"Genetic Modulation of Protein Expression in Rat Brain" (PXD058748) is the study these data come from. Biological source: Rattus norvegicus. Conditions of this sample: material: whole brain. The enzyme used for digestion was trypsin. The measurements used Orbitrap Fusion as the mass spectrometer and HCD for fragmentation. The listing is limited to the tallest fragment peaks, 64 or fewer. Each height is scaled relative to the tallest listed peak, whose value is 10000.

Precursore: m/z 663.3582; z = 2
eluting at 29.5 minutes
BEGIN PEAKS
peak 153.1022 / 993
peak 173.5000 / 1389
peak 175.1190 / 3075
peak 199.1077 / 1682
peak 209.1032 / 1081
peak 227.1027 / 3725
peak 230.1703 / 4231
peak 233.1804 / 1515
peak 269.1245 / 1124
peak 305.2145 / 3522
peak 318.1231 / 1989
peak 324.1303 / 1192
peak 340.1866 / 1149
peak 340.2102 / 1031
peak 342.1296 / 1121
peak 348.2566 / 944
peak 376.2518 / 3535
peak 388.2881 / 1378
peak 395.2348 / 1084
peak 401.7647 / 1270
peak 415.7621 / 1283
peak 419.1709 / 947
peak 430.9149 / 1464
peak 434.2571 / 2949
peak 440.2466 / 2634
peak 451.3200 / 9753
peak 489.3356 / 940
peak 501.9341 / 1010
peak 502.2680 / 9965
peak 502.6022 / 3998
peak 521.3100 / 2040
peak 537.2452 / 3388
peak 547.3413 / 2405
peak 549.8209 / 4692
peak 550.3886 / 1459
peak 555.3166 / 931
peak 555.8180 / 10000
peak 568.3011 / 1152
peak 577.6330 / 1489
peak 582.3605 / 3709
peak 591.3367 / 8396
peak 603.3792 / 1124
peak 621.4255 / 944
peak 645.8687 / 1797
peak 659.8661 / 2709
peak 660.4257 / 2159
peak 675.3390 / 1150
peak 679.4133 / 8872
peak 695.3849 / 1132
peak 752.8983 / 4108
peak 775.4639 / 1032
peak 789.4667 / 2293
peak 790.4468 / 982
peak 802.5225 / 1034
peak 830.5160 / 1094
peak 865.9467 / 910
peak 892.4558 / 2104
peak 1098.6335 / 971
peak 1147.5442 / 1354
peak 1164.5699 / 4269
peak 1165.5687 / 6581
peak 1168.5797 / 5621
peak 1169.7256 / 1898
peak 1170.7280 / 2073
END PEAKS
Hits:
  (tmtpro)-ELLETTC(cam)R	good
PTMs: a TMTpro tag on the N-terminus and carbamidomethylation on C7
Error: +2.8 ppm
Explained intensity: 15%
Bonds covered: 5 of 7
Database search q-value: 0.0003
Source protein: Acetyl-coenzyme A synthetase (Acss1, D3ZZN3)
Location: 138-145
Order taken from the database: T5-C7
Labelled peaks:
BEGIN PEAKS
peak 153.1022 / 993 [n/a]
peak 173.5000 / 1389 [n/a]
peak 175.1190 / 3075 [y1]
peak 199.1077 / 1682 [n/a]
peak 209.1032 / 1081 [n/a]
peak 227.1027 / 3725 [n/a]
peak 230.1703 / 4231 [n/a]
peak 233.1804 / 1515 [n/a]
peak 269.1245 / 1124 [y4 2+]
peak 305.2145 / 3522 [whole tag]
peak 318.1231 / 1989 [y2-NH3]
peak 324.1303 / 1192 [n/a]
peak 340.1866 / 1149 [n/a]
peak 340.2102 / 1031 [n/a]
peak 342.1296 / 1121 [n/a]
peak 348.2566 / 944 [n/a]
peak 376.2518 / 3535 [n/a]
peak 388.2881 / 1378 [n/a]
peak 395.2348 / 1084 [n/a]
peak 401.7647 / 1270 [n/a]
peak 415.7621 / 1283 [n/a]
peak 419.1709 / 947 [y3-NH3]
peak 430.9149 / 1464 [n/a]
peak 434.2571 / 2949 [b1]
peak 440.2466 / 2634 [n/a]
peak 451.3200 / 9753 [n/a]
peak 489.3356 / 940 [n/a]
peak 501.9341 / 1010 [n/a]
peak 502.2680 / 9965 [n/a]
peak 502.6022 / 3998 [n/a]
peak 521.3100 / 2040 [n/a]
peak 537.2452 / 3388 [y4]
peak 547.3413 / 2405 [b2]
peak 549.8209 / 4692 [n/a]
peak 550.3886 / 1459 [n/a]
peak 555.3166 / 931 [n/a]
peak 555.8180 / 10000 [n/a]
peak 568.3011 / 1152 [n/a]
peak 577.6330 / 1489 [n/a]
peak 582.3605 / 3709 [n/a]
peak 591.3367 / 8396 [n/a]
peak 603.3792 / 1124 [n/a]
peak 621.4255 / 944 [n/a]
peak 645.8687 / 1797 [n/a]
peak 659.8661 / 2709 [n/a]
peak 660.4257 / 2159 [b3]
peak 675.3390 / 1150 [n/a]
peak 679.4133 / 8872 [n/a]
peak 695.3849 / 1132 [n/a]
peak 752.8983 / 4108 [n/a]
peak 775.4639 / 1032 [n/a]
peak 789.4667 / 2293 [b4]
peak 790.4468 / 982 [n/a]
peak 802.5225 / 1034 [n/a]
peak 830.5160 / 1094 [n/a]
peak 865.9467 / 910 [n/a]
peak 892.4558 / 2104 [y7]
peak 1098.6335 / 971 [n/a]
peak 1147.5442 / 1354 [n/a]
peak 1164.5699 / 4269 [n/a]
peak 1165.5687 / 6581 [n/a]
peak 1168.5797 / 5621 [n/a]
peak 1169.7256 / 1898 [n/a]
peak 1170.7280 / 2073 [n/a]
END PEAKS